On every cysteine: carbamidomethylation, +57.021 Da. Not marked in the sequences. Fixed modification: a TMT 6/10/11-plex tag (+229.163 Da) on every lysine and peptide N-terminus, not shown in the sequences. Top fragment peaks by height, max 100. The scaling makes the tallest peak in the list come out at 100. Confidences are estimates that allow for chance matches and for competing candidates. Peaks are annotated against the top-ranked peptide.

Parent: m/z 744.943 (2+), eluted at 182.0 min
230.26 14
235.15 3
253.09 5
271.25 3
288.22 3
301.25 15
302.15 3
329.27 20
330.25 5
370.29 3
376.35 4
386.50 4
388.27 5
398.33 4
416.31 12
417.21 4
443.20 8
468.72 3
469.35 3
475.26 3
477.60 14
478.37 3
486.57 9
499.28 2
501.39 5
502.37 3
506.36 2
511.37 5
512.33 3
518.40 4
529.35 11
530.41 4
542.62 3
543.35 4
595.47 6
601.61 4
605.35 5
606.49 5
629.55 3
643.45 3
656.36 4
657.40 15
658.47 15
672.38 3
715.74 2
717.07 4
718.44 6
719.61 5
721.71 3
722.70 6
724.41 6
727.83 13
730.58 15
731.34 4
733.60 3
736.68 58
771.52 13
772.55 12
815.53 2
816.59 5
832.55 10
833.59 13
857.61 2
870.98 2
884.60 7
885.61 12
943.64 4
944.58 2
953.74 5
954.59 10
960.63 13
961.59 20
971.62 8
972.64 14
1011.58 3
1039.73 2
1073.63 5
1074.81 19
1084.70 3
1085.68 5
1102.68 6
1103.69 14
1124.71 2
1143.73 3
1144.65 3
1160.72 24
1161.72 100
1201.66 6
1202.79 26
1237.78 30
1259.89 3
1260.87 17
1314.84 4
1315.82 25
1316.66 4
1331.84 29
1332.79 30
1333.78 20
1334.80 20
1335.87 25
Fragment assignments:
271.25: y2-NH3
288.22: y2
301.25: a1
329.27: b1
370.29: y3-NH3
388.27: a2
398.33: b2-H2O
416.31: b2
417.21: b2 13C
511.37: b3-H2O
518.40: y4
529.35: b3
530.41: b3 13C
605.35: y5
629.55: a4
657.40: b4
718.44: y6
771.52: b5
815.53: y7-NH3
832.55: y7
884.60: b6
953.74: b7-H2O
954.59: b7-NH3
960.63: y8
971.62: b7
1073.63: y9
1084.70: b8-H2O
1085.68: b8-NH3
1102.68: b8
1143.73: y10-NH3
1160.72: y10
1201.66: b9
1314.84: b10
Sequence: VSLQNLSMVLR
Confidence: firm, 99%
Other candidates: none in contention
PTMs: only the fixed ones
Chemical formula: C62[13C]4H118N17[15N]O18S
Bond coverage: 10 of 10
Protein match: Tetratricopeptide repeat protein 5 (TTC5, Q8N0Z6)

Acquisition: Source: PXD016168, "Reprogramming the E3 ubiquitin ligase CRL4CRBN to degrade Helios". The sample analysed here came from Homo sapiens. Recorded for this sample: run type: fraction series; strain: Jurkat; material: cells; health: T-cell acute lymphoblastic leukemia cell line; time: 4 hours; tmt channels: vehicle (DMSO) x3, ALV1 1 µM, ALV2 1 µM; fraction: 16. The digestion used trypsin. For these measurements the instrument was Orbitrap Fusion Lumos and fragmentation was done by CID. Fragment masses are of low resolution, good to about 0.5 m/z.